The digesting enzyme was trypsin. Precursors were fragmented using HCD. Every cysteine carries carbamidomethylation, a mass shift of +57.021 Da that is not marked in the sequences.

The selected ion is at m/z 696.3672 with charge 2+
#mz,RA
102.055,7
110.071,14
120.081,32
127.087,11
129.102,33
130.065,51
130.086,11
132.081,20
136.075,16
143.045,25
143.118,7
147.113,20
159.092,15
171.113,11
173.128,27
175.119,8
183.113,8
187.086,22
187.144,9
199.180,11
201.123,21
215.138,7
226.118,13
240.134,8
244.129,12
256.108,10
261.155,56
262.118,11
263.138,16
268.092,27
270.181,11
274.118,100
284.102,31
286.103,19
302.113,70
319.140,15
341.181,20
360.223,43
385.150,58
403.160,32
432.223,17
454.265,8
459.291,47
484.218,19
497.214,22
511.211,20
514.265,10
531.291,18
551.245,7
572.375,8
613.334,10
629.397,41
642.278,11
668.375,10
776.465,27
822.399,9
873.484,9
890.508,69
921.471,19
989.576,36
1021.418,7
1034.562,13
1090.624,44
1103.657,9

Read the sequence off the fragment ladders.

Converting the precursor at m/z 696.3672 (2+) to neutral mass gives 1390.720 Da.

y ions in order from the C-terminus, measured from water plus a proton (19.018):
y1 147.113: +128.095 = K
y2 261.155: +114.042 = N
y3 360.223: +99.068 = V
y4 459.291: +99.068 = V
y5 572.375: +113.084 = L/I
y6 629.397: +57.022 = G
y7 776.465: +147.068 = F
y8 890.508: +114.043 = N
y9 989.576: +99.068 = V
y10 1090.624: +101.048 = T
End of the y ladder to MH+: 301.10 = a gap that could be D + W

b fragments, read from the N-terminus, starting with one proton (1.007):
b2 302.113: +301.106 = a gap that could be D + W
b3 403.160: +101.047 = T

Reading, N- to C-terminus: {301.106}TVNFGLVVNK (unresolved stretches are given as masses). I and L are not distinguished.

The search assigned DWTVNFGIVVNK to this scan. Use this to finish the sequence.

301.106 Da is DW, whose residues add up to 301.106.
Its calculated mass is 1390.725 Da, and the precursor gives 1390.720.

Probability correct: 0.99
Peak identities: {"120.081": "immonium F", "129.102": "y1-H2O", "130.086": "y1-NH3", "143.118": "internal-GI-CO", "147.113": "y1", "159.092": "immonium W", "171.113": "internal-GI", "173.128": "internal-TV-CO", "183.113": "internal-TV-H2O", "201.123": "internal-TV", "244.129": "y2-NH3", "261.155": "y2", "262.118": "internal-NF", "270.181": "internal-GIV", "274.118": "a2", "284.102": "b2-H2O", "302.113": "b2", "319.140": "internal-NFG", "360.223": "y3", "385.150": "b3-H2O", "403.160": "b3", "432.223": "internal-NFGI", "459.291": "y4", "484.218": "b4-H2O", "572.375": "y5", "629.397": "y6", "776.465": "y7", "873.484": "y8-NH3", "890.508": "y8", "989.576": "y9", "1090.624": "y10"}